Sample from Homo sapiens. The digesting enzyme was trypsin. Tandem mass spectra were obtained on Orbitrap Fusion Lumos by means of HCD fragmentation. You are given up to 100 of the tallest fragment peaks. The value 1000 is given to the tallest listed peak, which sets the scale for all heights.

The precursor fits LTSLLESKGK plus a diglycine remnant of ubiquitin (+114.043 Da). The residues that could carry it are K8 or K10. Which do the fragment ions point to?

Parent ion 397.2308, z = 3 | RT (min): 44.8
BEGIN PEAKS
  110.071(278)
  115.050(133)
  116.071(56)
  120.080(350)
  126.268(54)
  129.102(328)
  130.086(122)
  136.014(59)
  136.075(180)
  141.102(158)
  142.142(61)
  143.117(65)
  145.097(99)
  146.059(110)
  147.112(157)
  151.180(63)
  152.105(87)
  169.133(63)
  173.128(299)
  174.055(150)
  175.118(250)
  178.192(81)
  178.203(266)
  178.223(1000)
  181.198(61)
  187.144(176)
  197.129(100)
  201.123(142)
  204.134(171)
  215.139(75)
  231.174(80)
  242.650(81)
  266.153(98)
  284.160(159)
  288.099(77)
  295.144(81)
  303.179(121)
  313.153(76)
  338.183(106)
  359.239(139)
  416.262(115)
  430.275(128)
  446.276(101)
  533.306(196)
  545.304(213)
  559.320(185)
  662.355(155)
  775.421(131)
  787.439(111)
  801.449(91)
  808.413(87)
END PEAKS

y1 at 147.112 and y2 at 204.134 can be explained by K8 but not by K10. The modification resides on K8; written in full, LTSLLESK[GG]GK.

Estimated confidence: near certain, 99%
Fragment assignments: [(129.102, "y1-H2O"), (130.086, "y1-NH3"), (147.112, "y1"), (187.144, "a2"), (197.129, "b2-H2O"), (204.134, "y2"), (215.139, "b2"), (284.160, "b3-H2O"), (446.276, "y3"), (533.306, "y4"), (662.355, "y5"), (775.421, "y6")]